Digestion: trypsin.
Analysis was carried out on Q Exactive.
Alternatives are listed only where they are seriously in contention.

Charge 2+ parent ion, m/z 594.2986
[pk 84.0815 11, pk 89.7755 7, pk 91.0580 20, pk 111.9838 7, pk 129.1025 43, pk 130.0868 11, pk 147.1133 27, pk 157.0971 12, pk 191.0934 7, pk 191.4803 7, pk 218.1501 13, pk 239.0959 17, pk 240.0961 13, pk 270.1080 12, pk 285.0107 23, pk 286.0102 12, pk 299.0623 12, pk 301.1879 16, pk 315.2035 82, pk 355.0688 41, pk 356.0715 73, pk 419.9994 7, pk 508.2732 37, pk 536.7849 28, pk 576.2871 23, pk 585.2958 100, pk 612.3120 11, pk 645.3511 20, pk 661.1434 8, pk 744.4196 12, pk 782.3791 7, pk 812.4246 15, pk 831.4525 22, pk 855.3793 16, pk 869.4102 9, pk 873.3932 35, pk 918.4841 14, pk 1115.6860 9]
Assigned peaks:
  147.1133 y_1 +K
  218.1501 y_2 +A
  315.2035 y_3 +P
  645.3511 y_6 +SKD
  744.4196 y_7 +V
  831.4525 y_8 +S
  918.4841 y_9 +S
  508.2732 y_10++ +P
  536.7849 y_11++ +G
  270.1080 b_3 +DGP
  873.3932 b_9
  129.1025 y_1-H2O
  130.0868 y_1-NH3
  855.3793 b_9-H2O
  585.2958 precursor-H2O++
  84.0815 imm. K-NH3
Proposed sequence: DGPSSVSKDPAK, 99%
Calculated monoisotopic mass: 1186.5830 Da
Mass error: -0.3 ppm
Share of listed intensity explained: 58%
Bond coverage: 9 of 11
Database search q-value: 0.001
Precursor neutral mass: 1186.583 Da
Peptide ends: one end was not made by the enzyme
Order taken from the database: S7-D9